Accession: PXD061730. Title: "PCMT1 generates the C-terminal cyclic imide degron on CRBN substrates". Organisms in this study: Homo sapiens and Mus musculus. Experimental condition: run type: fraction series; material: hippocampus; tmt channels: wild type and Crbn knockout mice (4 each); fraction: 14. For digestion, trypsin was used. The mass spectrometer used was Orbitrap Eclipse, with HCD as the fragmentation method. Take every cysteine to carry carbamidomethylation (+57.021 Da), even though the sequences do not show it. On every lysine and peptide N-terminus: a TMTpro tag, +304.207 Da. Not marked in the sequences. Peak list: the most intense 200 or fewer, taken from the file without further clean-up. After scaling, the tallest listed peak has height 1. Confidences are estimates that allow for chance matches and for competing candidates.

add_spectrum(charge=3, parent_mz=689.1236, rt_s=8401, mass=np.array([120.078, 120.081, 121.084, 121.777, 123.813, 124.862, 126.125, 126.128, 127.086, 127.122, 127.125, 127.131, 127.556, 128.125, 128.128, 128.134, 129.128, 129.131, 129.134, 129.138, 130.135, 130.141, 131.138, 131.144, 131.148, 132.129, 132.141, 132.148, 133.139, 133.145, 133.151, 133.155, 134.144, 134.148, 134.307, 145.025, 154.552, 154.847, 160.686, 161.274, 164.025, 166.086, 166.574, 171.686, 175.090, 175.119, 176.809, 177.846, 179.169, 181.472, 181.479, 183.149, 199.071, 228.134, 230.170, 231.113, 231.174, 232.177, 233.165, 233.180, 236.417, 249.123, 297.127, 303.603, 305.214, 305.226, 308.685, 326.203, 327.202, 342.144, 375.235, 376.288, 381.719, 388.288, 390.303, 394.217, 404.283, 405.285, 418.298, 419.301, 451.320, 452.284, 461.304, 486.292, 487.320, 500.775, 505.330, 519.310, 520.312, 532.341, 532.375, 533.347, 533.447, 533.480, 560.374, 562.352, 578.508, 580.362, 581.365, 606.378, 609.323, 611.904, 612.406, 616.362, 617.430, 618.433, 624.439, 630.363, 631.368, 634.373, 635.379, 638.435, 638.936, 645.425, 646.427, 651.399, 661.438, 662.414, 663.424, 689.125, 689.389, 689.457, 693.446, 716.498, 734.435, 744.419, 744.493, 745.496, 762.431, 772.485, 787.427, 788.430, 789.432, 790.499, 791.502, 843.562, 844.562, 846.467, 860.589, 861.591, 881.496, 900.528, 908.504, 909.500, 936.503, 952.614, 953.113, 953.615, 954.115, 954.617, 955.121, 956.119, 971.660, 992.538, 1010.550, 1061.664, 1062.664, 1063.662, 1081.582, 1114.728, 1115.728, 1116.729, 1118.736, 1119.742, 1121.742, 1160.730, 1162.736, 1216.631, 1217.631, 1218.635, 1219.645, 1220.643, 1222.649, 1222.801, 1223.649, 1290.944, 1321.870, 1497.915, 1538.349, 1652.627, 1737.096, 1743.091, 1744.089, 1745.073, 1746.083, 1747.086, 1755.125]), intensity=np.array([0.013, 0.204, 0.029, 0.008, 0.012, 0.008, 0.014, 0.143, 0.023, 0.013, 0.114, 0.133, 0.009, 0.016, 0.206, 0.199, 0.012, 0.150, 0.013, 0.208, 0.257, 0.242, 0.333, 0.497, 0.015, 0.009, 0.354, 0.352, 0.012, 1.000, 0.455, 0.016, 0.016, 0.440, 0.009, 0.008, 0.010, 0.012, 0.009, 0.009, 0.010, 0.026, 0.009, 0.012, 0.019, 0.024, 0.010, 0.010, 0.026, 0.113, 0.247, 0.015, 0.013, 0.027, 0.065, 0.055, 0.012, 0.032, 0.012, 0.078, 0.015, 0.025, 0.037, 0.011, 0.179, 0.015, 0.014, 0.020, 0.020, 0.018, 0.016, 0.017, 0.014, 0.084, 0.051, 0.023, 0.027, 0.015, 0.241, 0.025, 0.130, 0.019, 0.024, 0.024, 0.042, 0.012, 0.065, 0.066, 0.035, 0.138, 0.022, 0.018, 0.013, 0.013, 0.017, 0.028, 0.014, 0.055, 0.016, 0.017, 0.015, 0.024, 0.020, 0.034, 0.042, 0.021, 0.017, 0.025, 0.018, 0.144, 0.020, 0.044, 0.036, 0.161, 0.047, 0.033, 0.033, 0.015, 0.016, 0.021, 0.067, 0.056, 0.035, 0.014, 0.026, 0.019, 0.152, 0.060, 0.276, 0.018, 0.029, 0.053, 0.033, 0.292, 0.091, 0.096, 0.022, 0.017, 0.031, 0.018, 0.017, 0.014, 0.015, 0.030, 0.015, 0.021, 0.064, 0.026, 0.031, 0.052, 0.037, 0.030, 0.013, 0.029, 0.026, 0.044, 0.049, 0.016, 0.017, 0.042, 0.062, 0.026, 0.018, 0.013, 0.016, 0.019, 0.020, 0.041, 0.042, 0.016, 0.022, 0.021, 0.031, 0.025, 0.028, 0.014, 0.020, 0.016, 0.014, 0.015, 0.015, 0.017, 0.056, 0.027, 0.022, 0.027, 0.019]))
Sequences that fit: {"LNLVVKPLEK": "confident, 99%"}
Formula: C78[13C]21H172N16[15N]6O23 | Monoisotopic mass: 2064.3492 Da | Error: -0.1 ppm | Share of listed intensity explained: 64% | Backbone bonds with an ion: 9 of 9 | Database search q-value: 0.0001 | Residues whose order the peaks leave open: none
Peak assignments: y1 at 451.320, y2 at 580.362, y3 at 693.446, y4 at 790.499, y5 at 1222.801, y5^2 at 611.904, y6 at 1321.870, y6^2 at 661.438, b1 at 418.298, b2 at 532.341, b3 at 645.425, b4 at 744.493, b5 at 843.562, b6^2 at 638.435, y2-H2O at 562.352, y4-H2O at 772.485, a1 at 390.303, a3 at 617.430, a4 at 716.498, precursor^3 at 689.125, internal NLV at 327.202, tag ion at 305.214, reporter ion at 126.125, reporter ion at 126.128, reporter ion at 127.122, reporter ion at 127.125, reporter ion at 127.131, reporter ion at 128.125, reporter ion at 128.128, reporter ion at 128.134, reporter ion at 129.128, reporter ion at 129.131, reporter ion at 129.134, reporter ion at 129.138, reporter ion at 130.135, reporter ion at 130.141, reporter ion at 131.138, reporter ion at 131.144, reporter ion at 131.148, reporter ion at 132.141, reporter ion at 132.148, reporter ion at 133.139, reporter ion at 133.145, reporter ion at 133.151, reporter ion at 133.155, reporter ion at 134.144, reporter ion at 134.148, b1 M+1 at 419.301, b2 M+1 at 533.347, y2 M+1 at 581.365, y5^2 M+1 at 612.406, a3 M+1 at 618.433, b6^2 M+1 at 638.936, b3 M+1 at 646.427, b4 M+1 at 745.496, y4 M+1 at 791.502, b5 M+1 at 844.562